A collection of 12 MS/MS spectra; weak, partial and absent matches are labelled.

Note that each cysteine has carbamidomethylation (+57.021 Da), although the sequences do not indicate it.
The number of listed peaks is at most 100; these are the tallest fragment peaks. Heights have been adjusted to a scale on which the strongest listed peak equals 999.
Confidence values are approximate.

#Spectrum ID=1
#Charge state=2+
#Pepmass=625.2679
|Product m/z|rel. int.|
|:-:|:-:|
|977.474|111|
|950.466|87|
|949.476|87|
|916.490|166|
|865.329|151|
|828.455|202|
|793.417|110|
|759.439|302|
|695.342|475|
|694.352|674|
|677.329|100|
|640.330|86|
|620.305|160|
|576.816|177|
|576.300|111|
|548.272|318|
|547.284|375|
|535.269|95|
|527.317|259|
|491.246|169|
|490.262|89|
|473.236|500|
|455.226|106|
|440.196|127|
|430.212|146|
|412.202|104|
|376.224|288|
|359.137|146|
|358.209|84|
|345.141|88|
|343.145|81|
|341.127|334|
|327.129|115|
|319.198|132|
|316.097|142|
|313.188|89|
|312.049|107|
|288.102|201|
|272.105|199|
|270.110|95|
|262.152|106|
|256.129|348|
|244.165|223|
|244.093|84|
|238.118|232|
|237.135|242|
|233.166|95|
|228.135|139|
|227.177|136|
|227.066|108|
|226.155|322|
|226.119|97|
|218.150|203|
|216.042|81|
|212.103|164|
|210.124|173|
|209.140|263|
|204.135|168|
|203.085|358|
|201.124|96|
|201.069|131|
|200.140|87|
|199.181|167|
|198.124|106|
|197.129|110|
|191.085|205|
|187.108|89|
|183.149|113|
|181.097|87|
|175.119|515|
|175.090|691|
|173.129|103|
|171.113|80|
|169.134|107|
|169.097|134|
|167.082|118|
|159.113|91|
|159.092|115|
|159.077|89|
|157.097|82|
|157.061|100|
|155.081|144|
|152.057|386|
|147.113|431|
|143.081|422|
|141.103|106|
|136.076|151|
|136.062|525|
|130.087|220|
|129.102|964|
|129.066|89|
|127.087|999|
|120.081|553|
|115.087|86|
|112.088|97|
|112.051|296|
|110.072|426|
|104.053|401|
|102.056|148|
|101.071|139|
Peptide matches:
#1 AMS[+79.9663]SVFGNGTAK	70%
#2 AMSS[+79.9663]VFGNGTAK	25%
Annotation for the first candidate: y(1) at 147.113, y(2) at 218.150, y(3) at 319.198, y(5) at 490.262, y(6) at 547.284, y(7) at 694.352, y(8) at 793.417, b(2) at 203.085, y(1)-18 at 129.102, y(1)-17 at 130.087, y(2)-18 at 200.140, y(2)-17 at 201.124, y(4)-18 at 358.209, y(5)-17 at 473.236, y(7)-17 at 677.329, y(10)-98 at 949.476, b(3)-98 at 272.105, b(4)-98 at 359.137, a(2) at 175.090, immonium M at 104.053, immonium F at 120.081, y(10)-98+i at 950.466

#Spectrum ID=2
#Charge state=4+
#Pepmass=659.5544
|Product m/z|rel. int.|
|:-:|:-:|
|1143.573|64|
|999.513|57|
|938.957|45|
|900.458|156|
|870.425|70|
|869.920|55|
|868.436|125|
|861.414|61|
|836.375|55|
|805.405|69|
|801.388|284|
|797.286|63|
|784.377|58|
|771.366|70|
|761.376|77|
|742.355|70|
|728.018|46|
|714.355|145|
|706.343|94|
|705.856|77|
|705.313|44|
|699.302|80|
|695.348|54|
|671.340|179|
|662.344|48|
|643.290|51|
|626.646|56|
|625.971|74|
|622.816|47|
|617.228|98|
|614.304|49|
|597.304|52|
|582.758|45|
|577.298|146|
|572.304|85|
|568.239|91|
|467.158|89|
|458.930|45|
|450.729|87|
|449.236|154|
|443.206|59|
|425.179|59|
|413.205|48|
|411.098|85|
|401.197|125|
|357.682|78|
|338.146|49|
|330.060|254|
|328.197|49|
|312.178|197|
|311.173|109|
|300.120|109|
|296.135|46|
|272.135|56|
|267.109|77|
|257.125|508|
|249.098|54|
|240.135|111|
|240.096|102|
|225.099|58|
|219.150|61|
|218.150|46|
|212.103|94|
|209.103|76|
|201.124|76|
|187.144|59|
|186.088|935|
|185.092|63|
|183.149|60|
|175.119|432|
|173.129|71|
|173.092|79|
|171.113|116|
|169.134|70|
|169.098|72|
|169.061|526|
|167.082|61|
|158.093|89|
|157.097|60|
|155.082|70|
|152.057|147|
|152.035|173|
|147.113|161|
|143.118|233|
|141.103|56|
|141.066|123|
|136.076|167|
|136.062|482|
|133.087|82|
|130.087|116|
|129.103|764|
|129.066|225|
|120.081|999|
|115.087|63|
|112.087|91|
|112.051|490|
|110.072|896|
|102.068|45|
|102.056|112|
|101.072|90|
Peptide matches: not identified

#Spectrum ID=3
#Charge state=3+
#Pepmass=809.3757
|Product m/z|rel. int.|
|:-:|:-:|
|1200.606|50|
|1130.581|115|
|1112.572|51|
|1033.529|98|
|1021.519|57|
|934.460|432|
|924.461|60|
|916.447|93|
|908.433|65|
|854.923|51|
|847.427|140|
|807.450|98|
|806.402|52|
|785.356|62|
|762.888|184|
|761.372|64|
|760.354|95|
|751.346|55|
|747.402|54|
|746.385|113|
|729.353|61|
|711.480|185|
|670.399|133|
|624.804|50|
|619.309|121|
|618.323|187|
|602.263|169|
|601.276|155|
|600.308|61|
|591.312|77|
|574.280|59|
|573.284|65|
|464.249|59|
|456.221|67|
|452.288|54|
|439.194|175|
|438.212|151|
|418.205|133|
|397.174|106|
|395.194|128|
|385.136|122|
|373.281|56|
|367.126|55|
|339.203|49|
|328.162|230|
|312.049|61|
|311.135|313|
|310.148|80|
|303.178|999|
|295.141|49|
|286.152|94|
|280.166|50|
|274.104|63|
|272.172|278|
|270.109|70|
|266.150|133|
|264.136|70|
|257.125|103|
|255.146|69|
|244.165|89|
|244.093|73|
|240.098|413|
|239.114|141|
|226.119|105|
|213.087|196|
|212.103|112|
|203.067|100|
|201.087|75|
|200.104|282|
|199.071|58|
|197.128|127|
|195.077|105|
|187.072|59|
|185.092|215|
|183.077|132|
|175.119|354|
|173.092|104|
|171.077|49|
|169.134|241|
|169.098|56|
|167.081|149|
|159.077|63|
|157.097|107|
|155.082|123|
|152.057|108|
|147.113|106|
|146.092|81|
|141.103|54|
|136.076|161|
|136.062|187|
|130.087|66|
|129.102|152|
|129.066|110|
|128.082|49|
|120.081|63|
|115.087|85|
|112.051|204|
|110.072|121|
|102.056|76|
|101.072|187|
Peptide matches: not identified

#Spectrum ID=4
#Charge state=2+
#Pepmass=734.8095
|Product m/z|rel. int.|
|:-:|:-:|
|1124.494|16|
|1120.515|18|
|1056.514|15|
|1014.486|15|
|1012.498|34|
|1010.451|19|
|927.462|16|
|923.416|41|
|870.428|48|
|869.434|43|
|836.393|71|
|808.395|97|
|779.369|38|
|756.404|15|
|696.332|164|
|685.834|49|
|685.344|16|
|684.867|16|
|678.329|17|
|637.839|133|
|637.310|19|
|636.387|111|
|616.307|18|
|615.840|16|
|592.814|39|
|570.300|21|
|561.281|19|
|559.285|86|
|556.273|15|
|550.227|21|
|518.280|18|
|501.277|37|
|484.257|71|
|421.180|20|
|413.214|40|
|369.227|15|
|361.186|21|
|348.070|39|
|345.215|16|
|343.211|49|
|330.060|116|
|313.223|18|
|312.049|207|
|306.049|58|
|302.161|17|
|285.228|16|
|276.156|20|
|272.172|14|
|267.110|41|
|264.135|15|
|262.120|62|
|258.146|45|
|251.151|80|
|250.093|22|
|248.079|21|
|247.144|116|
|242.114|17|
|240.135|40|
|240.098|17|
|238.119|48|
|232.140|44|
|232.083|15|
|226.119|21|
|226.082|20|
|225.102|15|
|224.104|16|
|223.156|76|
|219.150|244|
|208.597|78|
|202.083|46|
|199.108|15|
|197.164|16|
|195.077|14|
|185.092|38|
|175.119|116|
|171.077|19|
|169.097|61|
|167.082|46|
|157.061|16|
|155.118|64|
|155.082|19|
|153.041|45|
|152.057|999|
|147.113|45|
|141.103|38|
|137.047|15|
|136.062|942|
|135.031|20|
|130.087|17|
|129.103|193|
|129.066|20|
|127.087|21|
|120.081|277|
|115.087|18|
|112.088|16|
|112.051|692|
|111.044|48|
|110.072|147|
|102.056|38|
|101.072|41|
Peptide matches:
#1 VFNSSGT[+79.9663]PDAHEK	80%
#2 VFNSS[+79.9663]GTPDAHEK	10%
#3 VFNS[+79.9663]SGTPDAHEK	5%
Annotation for the first candidate: y(1) at 147.113, y(2) at 276.156, y(3) at 413.214, y(4) at 484.257, y(6) at 696.332, b(2) at 247.144, b(3) at 361.186, y(1)-18 at 129.103, y(1)-17 at 130.087, y(2)-18 at 258.146, y(6)-18 at 678.329, y(7)-98 at 779.369, y(8)-98 at 836.393, y(9)-98 at 923.416, y(10)-98 at 1010.451, y(11)-98 at 1124.494, a(2) at 219.150, int(PDAH) at 421.180, int(PDAHE) at 550.227, immonium E at 102.056, immonium H at 110.072, immonium F at 120.081

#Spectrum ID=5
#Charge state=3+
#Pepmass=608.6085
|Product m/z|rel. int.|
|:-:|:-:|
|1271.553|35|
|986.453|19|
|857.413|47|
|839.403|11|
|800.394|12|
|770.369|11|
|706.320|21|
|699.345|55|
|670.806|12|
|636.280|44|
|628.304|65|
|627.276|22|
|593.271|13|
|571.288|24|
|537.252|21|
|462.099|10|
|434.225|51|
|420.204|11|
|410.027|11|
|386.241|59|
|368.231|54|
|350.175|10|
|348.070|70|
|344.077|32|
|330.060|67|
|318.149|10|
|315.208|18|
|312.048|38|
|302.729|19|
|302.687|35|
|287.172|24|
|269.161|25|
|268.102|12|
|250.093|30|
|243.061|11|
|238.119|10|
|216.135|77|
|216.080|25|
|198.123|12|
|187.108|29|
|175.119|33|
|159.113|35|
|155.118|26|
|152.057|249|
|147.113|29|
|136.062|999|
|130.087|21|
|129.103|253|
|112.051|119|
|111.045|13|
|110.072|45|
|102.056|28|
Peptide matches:
#1 VSKAPS[+79.9663]TSEGTAGHGTEK	65%
#2 VSKAPST[+79.9663]SEGTAGHGTEK	25%
#3 VSKAPSTS[+79.9663]EGTAGHGTEK	10%
Annotation for the first candidate: y(1) at 147.113, y(4) at 434.225, y(5) at 571.288, y(6) at 628.304, y(7) at 699.345, y(7)^2 at 350.175, y(8) at 800.394, y(9) at 857.413, y(10) at 986.453, y(11)^2 at 537.252, b(2) at 187.108, b(3) at 315.208, b(4) at 386.241, b(13)^2 at 627.276, y(1)-18 at 129.103, y(1)-17 at 130.087, y(9)-18 at 839.403, y(9)-18^2 at 420.204, y(14)-98^2 at 670.806, y(15)-98^2 at 706.320, y(16)-98^2 at 770.369, b(4)-18 at 368.231, a(2) at 159.113, int(SKA-18) at 269.161, int(SKA) at 287.172, immonium E at 102.056, immonium H at 110.072

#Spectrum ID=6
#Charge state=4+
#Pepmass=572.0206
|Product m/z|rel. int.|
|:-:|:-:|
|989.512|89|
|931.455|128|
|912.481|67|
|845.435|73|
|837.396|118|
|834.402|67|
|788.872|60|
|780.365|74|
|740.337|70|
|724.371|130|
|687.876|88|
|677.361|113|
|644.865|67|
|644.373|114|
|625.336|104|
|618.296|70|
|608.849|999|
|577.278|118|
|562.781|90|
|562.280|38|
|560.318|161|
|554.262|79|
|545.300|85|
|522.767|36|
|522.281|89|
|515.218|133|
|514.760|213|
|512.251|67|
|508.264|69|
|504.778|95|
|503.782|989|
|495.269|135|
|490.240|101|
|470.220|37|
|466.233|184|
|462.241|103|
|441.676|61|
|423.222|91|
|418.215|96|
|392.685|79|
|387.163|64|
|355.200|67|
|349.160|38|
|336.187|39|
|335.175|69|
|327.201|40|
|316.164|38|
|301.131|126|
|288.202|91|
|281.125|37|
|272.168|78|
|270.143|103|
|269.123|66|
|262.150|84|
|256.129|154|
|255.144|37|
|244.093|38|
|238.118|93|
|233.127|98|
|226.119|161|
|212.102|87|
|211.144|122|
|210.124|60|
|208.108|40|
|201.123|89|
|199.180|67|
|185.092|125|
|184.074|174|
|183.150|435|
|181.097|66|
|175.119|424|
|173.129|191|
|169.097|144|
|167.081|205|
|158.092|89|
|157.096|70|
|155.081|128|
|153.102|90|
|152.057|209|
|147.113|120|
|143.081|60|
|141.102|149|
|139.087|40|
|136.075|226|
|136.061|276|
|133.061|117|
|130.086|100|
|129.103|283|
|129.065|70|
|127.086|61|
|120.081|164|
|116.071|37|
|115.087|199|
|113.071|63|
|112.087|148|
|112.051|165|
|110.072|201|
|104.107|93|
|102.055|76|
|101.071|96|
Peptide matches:
#1 AAS[+79.9663]HLSS[+79.9663]PSAPLPQRPQQPR	55%
#2 AASHLS[+79.9663]S[+79.9663]PSAPLPQRPQQPR	25%
#3 AAS[+79.9663]HLS[+79.9663]SPSAPLPQRPQQPR	20%
Annotation for the first candidate: y(1) at 175.119, y(2) at 272.168, y(5) at 625.336, y(8)^2 at 503.782, y(8)^3 at 336.187, y(9)^2 at 560.318, y(10)^2 at 608.849, y(11)^2 at 644.373, y(12)^2 at 687.876, b(2) at 143.081, b(15)^3 at 554.262, y(1)-17 at 158.092, y(2)-17 at 255.144, y(4)-17^2 at 256.129, y(8)-17 at 989.512, y(8)-17^2 at 495.269, b(3)-98 at 212.102, b(4)-98 at 349.160, b(5)-98 at 462.241, a(2) at 115.087, immonium Q at 101.071, immonium H at 110.072, immonium R-17 at 112.087, y(11)^2+i at 644.865

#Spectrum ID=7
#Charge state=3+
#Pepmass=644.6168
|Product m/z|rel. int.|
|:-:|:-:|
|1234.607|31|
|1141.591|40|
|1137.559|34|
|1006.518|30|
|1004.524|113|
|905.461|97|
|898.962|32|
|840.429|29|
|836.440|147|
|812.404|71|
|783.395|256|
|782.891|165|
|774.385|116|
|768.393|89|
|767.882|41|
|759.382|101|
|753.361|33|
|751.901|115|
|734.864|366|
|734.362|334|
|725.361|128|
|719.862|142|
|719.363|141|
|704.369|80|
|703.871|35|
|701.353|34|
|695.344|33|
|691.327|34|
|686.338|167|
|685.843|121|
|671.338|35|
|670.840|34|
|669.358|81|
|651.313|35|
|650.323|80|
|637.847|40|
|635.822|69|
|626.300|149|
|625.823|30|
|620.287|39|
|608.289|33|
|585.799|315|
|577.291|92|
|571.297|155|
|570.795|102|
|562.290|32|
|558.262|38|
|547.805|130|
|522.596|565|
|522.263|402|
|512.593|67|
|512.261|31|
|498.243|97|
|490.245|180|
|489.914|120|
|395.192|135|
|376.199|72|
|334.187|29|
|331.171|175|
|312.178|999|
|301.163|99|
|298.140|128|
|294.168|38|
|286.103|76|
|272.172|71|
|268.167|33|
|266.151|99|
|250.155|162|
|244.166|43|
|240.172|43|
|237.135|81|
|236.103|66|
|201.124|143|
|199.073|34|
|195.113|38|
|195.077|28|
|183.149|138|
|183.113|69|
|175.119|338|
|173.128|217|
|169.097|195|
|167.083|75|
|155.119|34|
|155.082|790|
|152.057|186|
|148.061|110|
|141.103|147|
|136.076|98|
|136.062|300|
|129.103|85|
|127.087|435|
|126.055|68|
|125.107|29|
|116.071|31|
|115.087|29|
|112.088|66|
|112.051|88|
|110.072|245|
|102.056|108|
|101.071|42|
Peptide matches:
#1 LSES[+79.9663]PVHVS[+79.9663]PIQADHR	90%
#2 LS[+79.9663]ESPVHVS[+79.9663]PIQADHR	5%
Annotation for the first candidate: y(1) at 175.119, y(2) at 312.178, y(4) at 498.243, y(5) at 626.300, y(7) at 836.440, y(10)^2 at 620.287, b(2) at 201.124, y(2)-18 at 294.168, y(5)-18 at 608.289, y(8)-98 at 905.461, y(9)-98 at 1004.524, y(10)-98 at 1141.591, y(10)-98^2 at 571.297, y(12)-98^2 at 669.358, b(2)-18 at 183.113, a(2) at 173.128, int(PVH) at 334.187, immonium Q at 101.071, immonium E at 102.056, immonium H at 110.072, immonium R-17 at 112.088

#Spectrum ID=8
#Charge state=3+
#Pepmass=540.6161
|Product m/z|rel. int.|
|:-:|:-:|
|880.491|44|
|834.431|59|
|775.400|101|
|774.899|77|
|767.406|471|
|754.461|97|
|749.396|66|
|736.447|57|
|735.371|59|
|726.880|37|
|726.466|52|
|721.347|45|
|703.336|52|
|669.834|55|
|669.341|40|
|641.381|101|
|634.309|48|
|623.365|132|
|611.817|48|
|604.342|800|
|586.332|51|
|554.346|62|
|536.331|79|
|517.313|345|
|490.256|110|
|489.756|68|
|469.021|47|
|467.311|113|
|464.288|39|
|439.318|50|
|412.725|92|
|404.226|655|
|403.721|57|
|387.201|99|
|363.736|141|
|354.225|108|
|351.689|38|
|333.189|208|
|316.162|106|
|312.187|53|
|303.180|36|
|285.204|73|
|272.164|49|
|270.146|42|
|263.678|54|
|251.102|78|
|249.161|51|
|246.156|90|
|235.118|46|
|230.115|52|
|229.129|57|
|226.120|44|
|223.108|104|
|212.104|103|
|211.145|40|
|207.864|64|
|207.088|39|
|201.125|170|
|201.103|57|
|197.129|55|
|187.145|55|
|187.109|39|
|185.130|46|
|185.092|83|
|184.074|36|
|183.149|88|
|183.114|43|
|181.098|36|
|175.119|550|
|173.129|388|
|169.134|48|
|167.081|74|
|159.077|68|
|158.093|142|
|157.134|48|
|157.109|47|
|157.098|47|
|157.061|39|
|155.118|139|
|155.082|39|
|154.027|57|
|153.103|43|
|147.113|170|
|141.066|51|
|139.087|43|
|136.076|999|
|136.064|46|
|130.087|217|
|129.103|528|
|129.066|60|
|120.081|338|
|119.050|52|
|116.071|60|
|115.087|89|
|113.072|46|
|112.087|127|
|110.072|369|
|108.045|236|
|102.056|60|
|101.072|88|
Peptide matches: unknown

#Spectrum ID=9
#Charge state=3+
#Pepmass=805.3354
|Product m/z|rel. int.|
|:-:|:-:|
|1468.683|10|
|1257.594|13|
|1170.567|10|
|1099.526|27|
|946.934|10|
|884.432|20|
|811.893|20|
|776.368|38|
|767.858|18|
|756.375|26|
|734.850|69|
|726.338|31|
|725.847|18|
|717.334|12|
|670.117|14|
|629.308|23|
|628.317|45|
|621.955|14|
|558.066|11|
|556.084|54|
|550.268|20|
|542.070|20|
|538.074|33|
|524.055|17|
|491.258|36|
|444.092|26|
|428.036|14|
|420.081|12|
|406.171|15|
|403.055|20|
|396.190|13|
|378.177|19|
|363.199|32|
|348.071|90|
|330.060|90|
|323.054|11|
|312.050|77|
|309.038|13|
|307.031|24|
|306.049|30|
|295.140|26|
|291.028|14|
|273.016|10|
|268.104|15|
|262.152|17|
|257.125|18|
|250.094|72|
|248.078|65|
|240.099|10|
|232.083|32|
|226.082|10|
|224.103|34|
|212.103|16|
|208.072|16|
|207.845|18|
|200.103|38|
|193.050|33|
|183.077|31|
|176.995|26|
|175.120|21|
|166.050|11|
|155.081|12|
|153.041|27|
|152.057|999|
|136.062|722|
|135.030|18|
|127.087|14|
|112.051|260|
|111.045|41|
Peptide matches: no reliable match

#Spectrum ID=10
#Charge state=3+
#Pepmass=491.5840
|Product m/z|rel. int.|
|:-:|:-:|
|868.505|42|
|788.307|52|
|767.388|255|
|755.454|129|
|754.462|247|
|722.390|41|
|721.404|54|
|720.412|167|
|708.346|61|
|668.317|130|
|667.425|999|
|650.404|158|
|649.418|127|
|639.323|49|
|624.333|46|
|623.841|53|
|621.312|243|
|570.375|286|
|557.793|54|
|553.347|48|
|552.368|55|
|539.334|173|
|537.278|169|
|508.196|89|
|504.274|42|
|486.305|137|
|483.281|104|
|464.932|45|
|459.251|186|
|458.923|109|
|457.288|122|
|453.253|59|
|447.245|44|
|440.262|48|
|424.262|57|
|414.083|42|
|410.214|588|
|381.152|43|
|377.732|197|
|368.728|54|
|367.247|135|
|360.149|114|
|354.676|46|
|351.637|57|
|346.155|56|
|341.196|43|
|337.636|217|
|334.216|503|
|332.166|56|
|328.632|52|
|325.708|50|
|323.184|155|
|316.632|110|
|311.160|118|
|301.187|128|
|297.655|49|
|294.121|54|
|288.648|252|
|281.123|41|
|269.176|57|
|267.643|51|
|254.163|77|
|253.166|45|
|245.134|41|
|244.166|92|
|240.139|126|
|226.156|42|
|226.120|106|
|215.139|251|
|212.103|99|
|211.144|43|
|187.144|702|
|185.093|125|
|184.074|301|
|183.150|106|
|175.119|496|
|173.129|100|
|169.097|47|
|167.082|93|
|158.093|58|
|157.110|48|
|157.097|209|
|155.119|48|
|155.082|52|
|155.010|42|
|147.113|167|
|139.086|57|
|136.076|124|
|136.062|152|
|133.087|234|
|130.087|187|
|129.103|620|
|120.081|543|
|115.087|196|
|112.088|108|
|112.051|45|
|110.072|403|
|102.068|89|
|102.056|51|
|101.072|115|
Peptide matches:
#1 SPRS[+79.9663]PNSPLRGPK	60%
#2 S[+79.9663]PRSPNSPLRGPK	35%
Annotation for the first candidate: y(1) at 147.113, y(2) at 244.166, y(3) at 301.187, y(4) at 457.288, y(5) at 570.375, y(6) at 667.425, y(6)^2 at 334.216, y(7) at 754.462, y(7)^2 at 377.732, y(8) at 868.505, y(9)^2 at 483.281, b(2) at 185.093, b(3) at 341.196, b(4) at 508.196, b(6)^2 at 360.149, y(1)-18 at 129.103, y(1)-17 at 130.087, y(2)-18 at 226.156, y(4)-17 at 440.262, y(5)-17 at 553.347, y(6)-17 at 650.404, y(6)-17^2 at 325.708, y(7)-18^2 at 368.728, b(2)-18 at 167.082, b(3)-18 at 323.184, b(4)-98 at 410.214, b(5)-18^2 at 294.121, b(6)-98 at 621.312, b(6)-98^2 at 311.160, b(6)-17^2 at 351.637, b(7)-98 at 708.346, b(7)-18 at 788.307, b(7)-98^2 at 354.676, a(2) at 157.097, parent-98^3 at 458.923, int(PLR) at 367.247, int(PLRG) at 424.262, immonium R-17 at 112.088, y(7)+i at 755.454

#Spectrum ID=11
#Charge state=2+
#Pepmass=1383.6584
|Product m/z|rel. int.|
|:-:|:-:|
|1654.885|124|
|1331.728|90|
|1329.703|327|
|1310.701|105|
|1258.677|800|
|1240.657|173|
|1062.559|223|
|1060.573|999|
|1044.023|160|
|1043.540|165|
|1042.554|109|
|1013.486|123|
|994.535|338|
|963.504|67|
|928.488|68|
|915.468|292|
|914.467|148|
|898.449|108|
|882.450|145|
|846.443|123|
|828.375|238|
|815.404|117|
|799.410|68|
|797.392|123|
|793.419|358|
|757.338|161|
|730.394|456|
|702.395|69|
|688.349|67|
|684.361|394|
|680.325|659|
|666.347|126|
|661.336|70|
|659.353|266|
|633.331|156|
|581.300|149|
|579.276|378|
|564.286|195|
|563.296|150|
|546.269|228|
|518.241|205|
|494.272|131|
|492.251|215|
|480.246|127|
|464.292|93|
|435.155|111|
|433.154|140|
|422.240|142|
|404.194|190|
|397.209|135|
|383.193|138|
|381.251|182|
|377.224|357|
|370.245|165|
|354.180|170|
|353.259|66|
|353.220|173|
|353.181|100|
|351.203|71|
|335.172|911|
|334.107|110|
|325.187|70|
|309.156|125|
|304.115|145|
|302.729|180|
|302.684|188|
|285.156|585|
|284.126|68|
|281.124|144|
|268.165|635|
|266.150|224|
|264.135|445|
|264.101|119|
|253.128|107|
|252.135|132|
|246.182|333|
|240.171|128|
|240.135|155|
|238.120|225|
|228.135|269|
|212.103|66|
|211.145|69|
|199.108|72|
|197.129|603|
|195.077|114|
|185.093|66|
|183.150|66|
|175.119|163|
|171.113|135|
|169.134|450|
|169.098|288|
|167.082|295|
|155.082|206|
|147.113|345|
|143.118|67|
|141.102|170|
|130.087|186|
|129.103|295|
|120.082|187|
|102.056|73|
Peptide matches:
#1 LNGINS[+79.9663]PPAS[+79.9663]PNLAPTPGLLTSDMVK via the M+2 peak	95%
Annotation: y(1) at 147.113, y(2) at 246.182, y(3) at 377.224, y(4) at 492.251, y(5) at 579.276, y(6) at 680.325, y(7) at 793.419, y(9) at 963.504, y(10) at 1060.573, y(12) at 1258.677, y(13) at 1329.703, y(20)^2 at 1043.540, b(2) at 228.135, b(3) at 285.156, y(1)-18 at 129.103, y(1)-17 at 130.087, y(10)-18 at 1042.554, y(12)-18 at 1240.657, y(20)-98^2 at 994.535, b(5)-18 at 494.272, b(6)-98 at 581.300, b(9)-98 at 846.443, int(PPA) at 266.150, int(PGL) at 268.165, int(TSD) at 304.115, int(PNL) at 325.187, int(SDM) at 334.107, int(PTPG) at 353.181, int(PGLL) at 381.251, int(S[+79.9663]PPA) at 433.154, int(TSDM) at 435.155

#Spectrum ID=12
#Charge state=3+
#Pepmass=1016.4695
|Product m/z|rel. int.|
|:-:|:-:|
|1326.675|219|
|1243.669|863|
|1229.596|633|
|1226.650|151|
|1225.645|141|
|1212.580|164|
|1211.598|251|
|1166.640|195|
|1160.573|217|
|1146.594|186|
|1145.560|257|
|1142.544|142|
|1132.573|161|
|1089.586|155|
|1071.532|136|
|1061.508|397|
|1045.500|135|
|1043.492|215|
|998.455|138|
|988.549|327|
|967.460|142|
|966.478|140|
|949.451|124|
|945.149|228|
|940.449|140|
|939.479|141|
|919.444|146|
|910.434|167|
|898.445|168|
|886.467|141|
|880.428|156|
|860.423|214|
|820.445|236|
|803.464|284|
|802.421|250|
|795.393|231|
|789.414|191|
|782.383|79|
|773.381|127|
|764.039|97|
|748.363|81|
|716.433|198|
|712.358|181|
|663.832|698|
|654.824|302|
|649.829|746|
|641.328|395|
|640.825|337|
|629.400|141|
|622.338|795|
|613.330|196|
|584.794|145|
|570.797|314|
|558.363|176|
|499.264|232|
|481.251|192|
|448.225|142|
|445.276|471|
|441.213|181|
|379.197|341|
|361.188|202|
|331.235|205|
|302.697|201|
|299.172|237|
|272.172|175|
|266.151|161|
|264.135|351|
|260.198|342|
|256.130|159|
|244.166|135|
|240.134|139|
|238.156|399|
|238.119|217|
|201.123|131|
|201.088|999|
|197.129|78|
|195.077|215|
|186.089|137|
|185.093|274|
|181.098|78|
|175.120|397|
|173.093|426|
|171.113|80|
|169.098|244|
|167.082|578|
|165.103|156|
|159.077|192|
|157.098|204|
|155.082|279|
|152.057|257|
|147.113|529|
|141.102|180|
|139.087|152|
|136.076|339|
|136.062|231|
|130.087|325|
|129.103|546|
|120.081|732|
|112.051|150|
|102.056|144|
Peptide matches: no peptide assigned

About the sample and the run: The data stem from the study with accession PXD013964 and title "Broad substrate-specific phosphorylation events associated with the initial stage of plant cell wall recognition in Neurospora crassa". The sample was obtained from Neurospora crassa. Instrument of acquisition: Q Exactive.